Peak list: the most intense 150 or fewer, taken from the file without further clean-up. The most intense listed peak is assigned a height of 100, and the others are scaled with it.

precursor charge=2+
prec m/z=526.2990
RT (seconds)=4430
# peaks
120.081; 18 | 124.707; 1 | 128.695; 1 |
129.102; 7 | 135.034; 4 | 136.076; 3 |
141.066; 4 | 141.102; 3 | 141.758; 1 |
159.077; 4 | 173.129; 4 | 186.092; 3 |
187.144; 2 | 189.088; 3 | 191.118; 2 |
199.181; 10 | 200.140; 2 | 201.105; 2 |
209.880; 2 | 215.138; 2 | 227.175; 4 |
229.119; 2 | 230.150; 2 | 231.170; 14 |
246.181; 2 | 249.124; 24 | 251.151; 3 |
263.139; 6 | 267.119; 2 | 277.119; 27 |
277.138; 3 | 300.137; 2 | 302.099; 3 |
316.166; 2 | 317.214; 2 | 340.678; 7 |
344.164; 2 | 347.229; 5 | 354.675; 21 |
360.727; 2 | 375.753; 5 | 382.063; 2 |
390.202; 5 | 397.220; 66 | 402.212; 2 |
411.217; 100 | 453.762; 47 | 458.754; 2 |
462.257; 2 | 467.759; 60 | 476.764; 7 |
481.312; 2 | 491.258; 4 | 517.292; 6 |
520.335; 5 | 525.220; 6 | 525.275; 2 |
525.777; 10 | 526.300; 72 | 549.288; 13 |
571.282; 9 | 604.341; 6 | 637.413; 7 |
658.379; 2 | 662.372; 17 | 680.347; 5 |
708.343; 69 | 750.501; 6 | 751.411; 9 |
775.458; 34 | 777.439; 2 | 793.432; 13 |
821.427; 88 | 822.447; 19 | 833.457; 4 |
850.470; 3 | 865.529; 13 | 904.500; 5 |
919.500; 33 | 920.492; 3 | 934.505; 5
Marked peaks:
y2 +IV 231.17
y4 +HL 481.31
y5 +R 637.41
y6 +L 750.50
y6++ 375.75
y7 +D 865.53
b3 +GED 302.10
b5 +LR 571.28
b6 +H 708.34
b6++ 354.68
b7 +L 821.43
b7++ 411.22
b8 +I 934.51
b8++ 467.76
b5-H2O++ 277.14
b7-H2O++ 402.21
b8-H2O++ 458.75
a2 159.08
a6 680.35
a7 793.43
precursor-H2O++ 517.29
precursor++ 526.30
LI-CO internal 199.18
LI internal 227.18
DL internal 229.12
HL internal 251.15
LRHL internal 520.34
Candidate peptides: {"GEDLRHLIV": 0.99}
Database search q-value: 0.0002
Protein match: Nicotinamide phosphoribosyltransferase (NAMPT, P43490)
Taxon: Homo sapiens
Precursor neutral mass: 1050.583 Da
Stretches of unproven order: G1-E2
Another precursor seems to contribute: FEIISDTKV [z=2] - y2 246.18, b2 277.12, y3 347.23, b3 390.20, y4 462.26, y5 549.29, y6 662.37, y7 775.46, y8 904.50

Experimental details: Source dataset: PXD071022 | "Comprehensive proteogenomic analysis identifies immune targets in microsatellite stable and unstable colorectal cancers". The sample was taken from Homo sapiens. Conditions of this sample: material: primary tumor tissue (large intestine); clinical group: mucinous adenocarcinoma; extract: HLA class I peptides (W6/32 immunoprecipitation). Digestion: none; peptides measured without protease treatment. Instrument for these spectra: Orbitrap Ascend.